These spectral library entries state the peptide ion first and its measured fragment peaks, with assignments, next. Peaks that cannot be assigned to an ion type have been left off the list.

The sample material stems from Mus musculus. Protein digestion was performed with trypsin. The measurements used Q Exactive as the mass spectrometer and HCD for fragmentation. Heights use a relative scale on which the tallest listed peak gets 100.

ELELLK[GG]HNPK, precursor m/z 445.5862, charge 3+
102.055 | 75 a1; 110.072 | 18 imm(H); 129.102 | 36 y1-H2O; 130.086 | 8 y1-NH3; 147.113 | 19 y1; 215.138 | 92 a2; 225.123 | 50 b2-H2O; 226.154 | 18 y2-H2O
243.133 | 38 b2; 244.165 | 70 y2; 252.108 | 28 int. HN; 341.183 | 6 y3-NH3; 354.164 | 33 b3-H2O; 358.207 | 42 y3; 369.206 | 40 y5^2+; 425.747 | 84 y6^2+
467.250 | 9 b4-H2O; 482.290 | 87 y7^2+; 494.245 | 9 int. K[GG]HN; 495.268 | 52 y4; 537.805 | 100 y8-H2O^2+; 546.811 | 63 y8^2+; 603.351 | 18 y9^2+; 737.402 | 33 y5
850.482 | 17 y6
Probability correct: 99%

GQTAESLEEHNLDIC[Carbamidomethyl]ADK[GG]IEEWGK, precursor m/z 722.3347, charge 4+
201.087 | 9 int. AE; 201.123 | 23 int. SL; 204.134 | 59 y2; 228.134 | 8 int. NL; 269.123 | 19 b3-H2O; 270.107 | 17 b3-NH3; 287.134 | 24 b3; 302.134 | 7 int. TAE
340.160 | 8 b4-H2O; 347.101 | 17 int. C[Carbamidomethyl]AD; 358.171 | 7 b4; 390.213 | 65 y3; 502.258 | 19 y7^2+; 519.254 | 31 y4; 589.237 | 9 int. C[Carbamidomethyl]ADK[GG]; 630.288 | 8 y5-H2O
648.299 | 100 y5; 666.802 | 7 y10-NH3^2+; 675.312 | 27 y10^2+; 703.813 | 15 b13-H2O^2+; 731.853 | 15 y11^2+; 761.382 | 78 y6; 800.706 | 19 y19^3+; 843.718 | 15 y20^3+
867.396 | 17 y21^3+; 901.086 | 24 y22^3+; 971.452 | 16 y15^2+; 1003.509 | 28 y7; 1100.502 | 19 y17^2+; 1118.544 | 43 y8; 1157.031 | 8 y18^2+; 1189.595 | 42 y9
1200.566 | 22 y19^2+; 1265.081 | 18 y20^2+; 1349.615 | 27 y10
Probability correct: 99%

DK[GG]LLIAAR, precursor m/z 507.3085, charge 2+
86.097 | 25 imm(L/I); 175.119 | 20 y1; 229.130 | 2 y2-NH3; 246.156 | 7 y2; 300.167 | 5 y3-NH3; 317.192 | 35 y3; 330.177 | 2 a2; 340.160 | 2 b2-H2O
341.146 | 5 b2-NH3; 356.229 | 5 int. K[GG]L; 358.171 | 13 b2; 430.277 | 41 y4; 443.258 | 2 a3; 449.796 | 7 y7^2+; 453.244 | 2 b3-H2O; 469.314 | 2 int. K[GG]LL
471.258 | 18 b3; 543.361 | 78 y5; 556.341 | 1 a4; 584.338 | 2 b4; 656.444 | 100 y6; 697.426 | 2 b5
Probability correct: 99%

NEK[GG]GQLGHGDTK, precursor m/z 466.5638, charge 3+
102.055 | 13 imm(E); 110.071 | 12 imm(H); 129.102 | 42 y1-H2O; 130.086 | 11 y1-NH3; 147.113 | 21 y1; 173.091 | 3 y3-H2O^2+; 186.088 | 11 int. GQ; 216.098 | 16 a2
226.082 | 9 b2-H2O; 230.149 | 14 y2-H2O; 244.092 | 11 b2; 248.160 | 100 y2; 279.137 | 7 y5^2+; 307.647 | 3 y6^2+; 310.114 | 9 int. HGD; 367.136 | 13 int. GHGD
420.208 | 17 y4; 428.216 | 3 y8^2+; 428.549 | 8 y11^3+; 448.219 | 3 y9-NH3^2+; 456.731 | 38 y9^2+; 486.229 | 6 b3; 509.740 | 7 b9-NH3^2+; 539.253 | 3 y5-H2O
557.269 | 15 y5; 567.254 | 3 b10-NH3^2+; 575.764 | 8 b10^2+; 577.797 | 20 y10^2+; 614.288 | 29 y6; 633.313 | 9 y11-H2O^2+; 642.317 | 9 y11^2+; 727.379 | 15 y7
912.448 | 8 y9
Probability correct: 99%

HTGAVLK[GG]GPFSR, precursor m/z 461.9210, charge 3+
110.071 | 30 imm(H); 120.080 | 17 imm(F); 127.086 | 2 int. GP-CO; 155.081 | 5 int. GP; 175.118 | 12 y1; 230.112 | 3 int. TGA; 239.113 | 15 b2; 253.638 | 13 y4^2+
262.150 | 7 y2; 282.149 | 3 y5^2+; 300.166 | 4 int. K[GG]G; 349.158 | 2 b4-H2O; 356.227 | 2 int. LK[GG]; 367.171 | 13 b4; 403.218 | 10 y6^2+; 409.221 | 8 y3
411.234 | 2 b7^2+; 438.243 | 7 a5; 448.229 | 9 b5-H2O; 459.762 | 2 y7^2+; 466.239 | 39 b5; 506.270 | 34 y4; 546.267 | 3 y5-NH3; 551.332 | 9 a6
561.314 | 8 b6-H2O; 563.292 | 100 y5; 579.326 | 23 b6; 805.432 | 17 y6; 918.510 | 4 y7
Probability correct: 99%

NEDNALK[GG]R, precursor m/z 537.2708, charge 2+
84.045 | 8 imm(E-H2O); 86.097 | 10 imm(L/I); 87.056 | 37 a1; 88.040 | 36 imm(D); 102.055 | 26 imm(E); 175.119 | 45 y1; 216.098 | 67 a2; 226.082 | 26 b2-H2O
227.067 | 11 b2-NH3; 230.077 | 8 int. DN; 244.093 | 49 b2; 341.111 | 4 b3-H2O; 342.093 | 4 b3-NH3; 359.120 | 12 b3; 417.258 | 27 y2; 471.245 | 4 y7-H2O^2+
480.252 | 3 y7^2+; 528.758 | 5 parent-NH3^2+; 530.340 | 40 y3; 544.198 | 3 b5; 601.378 | 37 y4; 698.391 | 4 y5-NH3; 715.422 | 52 y5; 813.425 | 16 y6-NH3
830.448 | 100 y6; 959.486 | 7 y7
Probability correct: 99%